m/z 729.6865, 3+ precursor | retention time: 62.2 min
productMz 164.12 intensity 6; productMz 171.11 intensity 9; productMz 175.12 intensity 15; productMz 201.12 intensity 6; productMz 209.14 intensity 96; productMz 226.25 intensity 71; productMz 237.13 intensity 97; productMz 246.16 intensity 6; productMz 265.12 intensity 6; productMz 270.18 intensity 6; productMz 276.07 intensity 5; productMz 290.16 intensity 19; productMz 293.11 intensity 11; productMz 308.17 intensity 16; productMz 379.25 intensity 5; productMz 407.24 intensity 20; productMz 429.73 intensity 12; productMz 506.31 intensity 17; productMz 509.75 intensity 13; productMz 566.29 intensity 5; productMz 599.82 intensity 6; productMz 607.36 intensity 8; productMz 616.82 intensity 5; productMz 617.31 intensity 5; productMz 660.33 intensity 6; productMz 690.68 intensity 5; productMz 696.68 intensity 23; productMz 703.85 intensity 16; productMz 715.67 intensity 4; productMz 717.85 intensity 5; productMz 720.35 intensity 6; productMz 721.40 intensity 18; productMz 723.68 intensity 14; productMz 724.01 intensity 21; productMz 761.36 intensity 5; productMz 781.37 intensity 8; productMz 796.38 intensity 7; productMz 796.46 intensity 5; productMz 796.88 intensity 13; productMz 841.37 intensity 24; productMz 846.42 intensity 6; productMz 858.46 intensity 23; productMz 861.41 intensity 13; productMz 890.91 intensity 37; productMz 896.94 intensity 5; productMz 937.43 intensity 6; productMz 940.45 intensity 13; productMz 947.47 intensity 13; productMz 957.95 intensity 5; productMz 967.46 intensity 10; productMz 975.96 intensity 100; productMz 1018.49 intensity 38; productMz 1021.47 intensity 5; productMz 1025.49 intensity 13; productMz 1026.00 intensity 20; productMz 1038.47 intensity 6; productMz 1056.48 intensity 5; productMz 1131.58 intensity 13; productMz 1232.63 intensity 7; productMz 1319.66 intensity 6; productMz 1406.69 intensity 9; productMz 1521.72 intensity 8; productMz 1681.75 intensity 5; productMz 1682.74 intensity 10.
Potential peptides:
1. HVAVVC(+57.02)DSSTIC(+57.02)HNTFLAR [99%]
Modifications: carbamidomethylation on C6 and carbamidomethylation on C12; Elemental formula: C92H147N29O29S2; Monoisotopic mass: 2186.0361 Da; Precursor error: +0.7 ppm; Bond coverage: 17 of 18; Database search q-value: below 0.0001
Fragment matches:
171.11 → int. VA
175.12 → y1
209.14 → a2
237.13 → b2
246.16 → y2
270.18 → int. VAV
276.07 → int. C(+57.02)D
290.16 → b3-H2O
308.17 → b3
379.25 → a4
407.24 → b4
429.73 → y7^2
506.31 → b5
509.75 → y8^2
566.29 → y9^2
607.36 → y5
616.82 → y10^2
660.33 → y11^2
703.85 → y12^2
721.40 → y6
723.68 → precursor-H2O^3
724.01 → precursor-NH3^3
761.36 → y13^2
781.37 → b7
841.37 → b15^2
858.46 → y7
890.91 → y15^2
937.43 → b9-H2O
940.45 → y16^2
967.46 → y17-NH3^2
975.96 → y17^2
1018.49 → y8
1025.49 → y18^2
1026.00 → y18^2 iso1
1038.47 → b10-H2O
1056.48 → b10
1131.58 → y9
1232.63 → y10
1319.66 → y11
1406.69 → y12
1521.72 → y13
1681.75 → b15
1682.74 → b15 iso1

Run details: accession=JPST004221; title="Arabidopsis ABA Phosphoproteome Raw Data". The origin of the sample is Arabidopsis thaliana. Sample conditions: strain: Col-0; genotype: wild type; material: shoot; treatment: abscisic acid (ABA); dose: 50 µM; time: 90 min; extract: phosphopeptide enrichment (HAMMOC). Peptides were generated by digestion with trypsin. MS instrument: Q Exactive | fragmentation: HCD.